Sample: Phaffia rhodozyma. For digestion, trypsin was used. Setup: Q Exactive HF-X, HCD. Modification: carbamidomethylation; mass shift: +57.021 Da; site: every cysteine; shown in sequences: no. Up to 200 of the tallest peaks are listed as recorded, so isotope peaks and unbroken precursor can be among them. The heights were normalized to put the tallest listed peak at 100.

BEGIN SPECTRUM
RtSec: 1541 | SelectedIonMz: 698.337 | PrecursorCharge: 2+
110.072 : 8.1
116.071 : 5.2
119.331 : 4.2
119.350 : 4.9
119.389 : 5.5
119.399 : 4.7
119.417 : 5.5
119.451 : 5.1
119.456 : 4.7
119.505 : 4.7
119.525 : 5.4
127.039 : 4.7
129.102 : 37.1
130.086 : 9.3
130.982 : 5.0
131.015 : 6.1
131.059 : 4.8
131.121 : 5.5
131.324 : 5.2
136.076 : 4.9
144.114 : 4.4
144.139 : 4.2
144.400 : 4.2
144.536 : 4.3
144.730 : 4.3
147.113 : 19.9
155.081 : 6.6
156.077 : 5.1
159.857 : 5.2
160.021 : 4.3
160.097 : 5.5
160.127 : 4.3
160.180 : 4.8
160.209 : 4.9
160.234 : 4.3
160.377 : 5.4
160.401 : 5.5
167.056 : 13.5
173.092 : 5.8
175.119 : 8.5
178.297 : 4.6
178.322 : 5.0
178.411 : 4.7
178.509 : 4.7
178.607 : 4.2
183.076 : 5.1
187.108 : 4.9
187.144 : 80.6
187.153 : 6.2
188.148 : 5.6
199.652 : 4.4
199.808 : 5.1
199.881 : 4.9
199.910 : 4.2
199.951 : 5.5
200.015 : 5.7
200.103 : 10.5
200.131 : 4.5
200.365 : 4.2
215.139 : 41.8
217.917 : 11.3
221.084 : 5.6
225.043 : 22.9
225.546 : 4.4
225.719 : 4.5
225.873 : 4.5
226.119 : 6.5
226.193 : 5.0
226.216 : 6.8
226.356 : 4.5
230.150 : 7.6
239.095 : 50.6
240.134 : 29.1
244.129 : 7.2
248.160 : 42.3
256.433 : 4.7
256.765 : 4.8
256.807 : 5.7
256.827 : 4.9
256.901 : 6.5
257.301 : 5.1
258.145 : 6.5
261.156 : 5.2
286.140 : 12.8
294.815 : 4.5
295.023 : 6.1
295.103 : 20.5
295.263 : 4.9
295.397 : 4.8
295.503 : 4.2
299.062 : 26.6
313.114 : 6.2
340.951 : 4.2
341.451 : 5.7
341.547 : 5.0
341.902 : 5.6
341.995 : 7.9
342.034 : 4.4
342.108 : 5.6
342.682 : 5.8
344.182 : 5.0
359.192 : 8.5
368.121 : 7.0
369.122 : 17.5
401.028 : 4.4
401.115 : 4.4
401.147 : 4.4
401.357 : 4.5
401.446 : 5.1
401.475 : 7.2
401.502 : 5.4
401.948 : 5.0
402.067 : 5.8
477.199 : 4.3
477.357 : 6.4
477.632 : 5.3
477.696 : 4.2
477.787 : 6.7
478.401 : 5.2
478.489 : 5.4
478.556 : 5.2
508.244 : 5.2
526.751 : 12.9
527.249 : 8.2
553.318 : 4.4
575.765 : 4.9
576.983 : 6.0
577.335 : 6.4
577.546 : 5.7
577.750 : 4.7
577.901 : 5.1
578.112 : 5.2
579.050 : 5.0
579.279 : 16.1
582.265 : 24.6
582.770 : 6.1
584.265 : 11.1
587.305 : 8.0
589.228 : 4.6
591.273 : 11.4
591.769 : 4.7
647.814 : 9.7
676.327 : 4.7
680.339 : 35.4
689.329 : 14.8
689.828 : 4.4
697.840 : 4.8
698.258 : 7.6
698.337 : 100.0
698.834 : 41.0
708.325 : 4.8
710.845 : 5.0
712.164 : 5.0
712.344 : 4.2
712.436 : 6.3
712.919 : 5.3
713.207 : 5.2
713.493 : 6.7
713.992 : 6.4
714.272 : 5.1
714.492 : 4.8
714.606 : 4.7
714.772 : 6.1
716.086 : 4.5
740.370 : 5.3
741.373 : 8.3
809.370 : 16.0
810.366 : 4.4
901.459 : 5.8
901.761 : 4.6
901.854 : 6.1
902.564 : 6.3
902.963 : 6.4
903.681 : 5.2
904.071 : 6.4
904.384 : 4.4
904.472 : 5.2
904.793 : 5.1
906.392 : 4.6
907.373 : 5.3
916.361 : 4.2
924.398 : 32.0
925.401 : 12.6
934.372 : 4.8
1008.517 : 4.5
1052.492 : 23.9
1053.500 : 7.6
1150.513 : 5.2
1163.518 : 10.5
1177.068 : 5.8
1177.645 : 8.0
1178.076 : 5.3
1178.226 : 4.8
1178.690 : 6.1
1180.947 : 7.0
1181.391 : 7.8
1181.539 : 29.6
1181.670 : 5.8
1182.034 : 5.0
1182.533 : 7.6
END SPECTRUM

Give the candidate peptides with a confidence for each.
TLEKDTEAMETK, probability 99%

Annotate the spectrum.
mz,ion
129.102,y1-H2O
130.086,y1-NH3
147.113,y1
187.144,a2
188.148,a2 isotope
215.139,b2
230.150,y2-H2O
248.160,y2
344.182,b3
359.192,y3-H2O
508.244,y4
526.751,y9 2+
527.249,y9 2+ isotope
579.279,y5
582.265,y10-H2O 2+
582.770,y10-H2O 2+ isotope
587.305,b5
591.273,y10 2+
591.769,y10 2+ isotope
647.814,y11 2+
689.329,prec-H2O 2+
689.828,prec-H2O 2+ isotope
698.337,prec 2+
698.834,prec 2+ isotope
708.325,y6
809.370,y7
906.392,y8-H2O
907.373,y8-NH3
924.398,y8
925.401,y8 isotope
1052.492,y9
1053.500,y9 isotope
1163.518,y10-H2O
1181.539,y10
1182.533,y10 isotope

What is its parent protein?
Prefoldin subunit 4 (A0A0F7SMZ6), residues 88 to 99.

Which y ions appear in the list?
y1, y2, y4, y5, y6, y7, y8, y9, y10 and y11.